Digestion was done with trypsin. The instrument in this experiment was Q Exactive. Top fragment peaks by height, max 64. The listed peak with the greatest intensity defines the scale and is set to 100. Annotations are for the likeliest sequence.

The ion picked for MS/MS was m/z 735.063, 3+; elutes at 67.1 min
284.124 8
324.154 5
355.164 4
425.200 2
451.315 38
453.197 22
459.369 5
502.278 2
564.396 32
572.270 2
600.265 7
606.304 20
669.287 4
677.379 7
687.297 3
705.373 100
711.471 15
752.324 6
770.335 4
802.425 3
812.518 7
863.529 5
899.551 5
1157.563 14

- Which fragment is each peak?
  [(705.373, "b4+"), (451.315, "y1+"), (453.197, "int. PPEE"), (606.304, "b3+"), (711.471, "y3+"), (1157.563, "b8+"), (600.265, "int. PPEEF"), (812.518, "y4+"), (677.379, "a4+"), (324.154, "int. PPE"), (899.551, "y5+"), (802.425, "b5+"), (687.297, "int. PPEEFS")]

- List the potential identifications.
  [TMTpro]-DGEVPPEEFSTFIK[TMTpro]
Match probability: 99%
Other candidates: none close